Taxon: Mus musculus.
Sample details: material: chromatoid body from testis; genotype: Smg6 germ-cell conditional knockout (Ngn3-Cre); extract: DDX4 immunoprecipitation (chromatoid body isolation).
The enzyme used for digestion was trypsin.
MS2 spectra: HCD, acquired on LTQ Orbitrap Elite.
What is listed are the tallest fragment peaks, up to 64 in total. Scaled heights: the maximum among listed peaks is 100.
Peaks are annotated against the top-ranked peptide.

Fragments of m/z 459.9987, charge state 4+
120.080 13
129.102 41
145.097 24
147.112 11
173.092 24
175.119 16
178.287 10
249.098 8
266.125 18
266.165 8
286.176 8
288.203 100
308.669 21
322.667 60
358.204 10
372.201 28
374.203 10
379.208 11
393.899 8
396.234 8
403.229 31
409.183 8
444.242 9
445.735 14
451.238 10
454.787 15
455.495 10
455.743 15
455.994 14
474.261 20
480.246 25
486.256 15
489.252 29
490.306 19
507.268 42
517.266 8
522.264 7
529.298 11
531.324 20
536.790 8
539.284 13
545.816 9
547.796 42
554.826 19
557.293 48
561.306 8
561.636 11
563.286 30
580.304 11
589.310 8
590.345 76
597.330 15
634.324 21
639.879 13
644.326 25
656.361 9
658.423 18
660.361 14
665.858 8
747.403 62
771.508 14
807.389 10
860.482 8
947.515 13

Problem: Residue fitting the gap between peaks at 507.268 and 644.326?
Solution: It works out to 137.058, which fits histidine (H) (residue mass 137.059).

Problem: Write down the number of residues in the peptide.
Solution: It contains 15 residues.

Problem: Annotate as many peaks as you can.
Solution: 175.119 -> y_1 +R, 288.203 -> y_2 +L, 403.229 -> y_3 +D, 531.324 -> y_4 +K, 266.165 -> y_4++, 660.361 -> y_5 +E, 747.403 -> y_6 +S, 374.203 -> y_6++, 860.482 -> y_7 +L, 947.515 -> y_8 +S, 474.261 -> y_8++, 547.796 -> y_9++ +F, 597.330 -> y_10++ +V, 665.858 -> y_11++ +H, 444.242 -> y_11+++, 266.125 -> b_2 +HQ, 379.208 -> b_3 +L, 507.268 -> b_4 +Q, 644.326 -> b_5 +H, 322.667 -> b_5++, 372.201 -> b_6++ +V, 445.735 -> b_7++ +F, 489.252 -> b_8++ +S, 589.310 -> b_10++ +LS, 517.266 -> b_13+++ +EKD, 539.284 -> y_9-NH3++, 249.098 -> b_2-NH3, 480.246 -> b_8-H2O++, 536.790 -> b_9-H2O++, 580.304 -> b_10-H2O++, 455.495 -> precursor-H2O++++, 455.743 -> precursor-NH3++++, 120.080 -> imm(F), 455.994 -> precursor-NH3++++ iso1

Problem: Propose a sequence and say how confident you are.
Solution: HQLQHVFSLSEKDLR
Match probability: 0.99
Alternatives: none in contention
Probably mixed in: KLDEAVAEAHLGKLNVK/4 at m/z 459.52, with 147.112 -> y_1, 486.256 -> b_4, 557.293 -> b_5, 656.361 -> b_6, 658.423 -> y_6, 771.508 -> y_7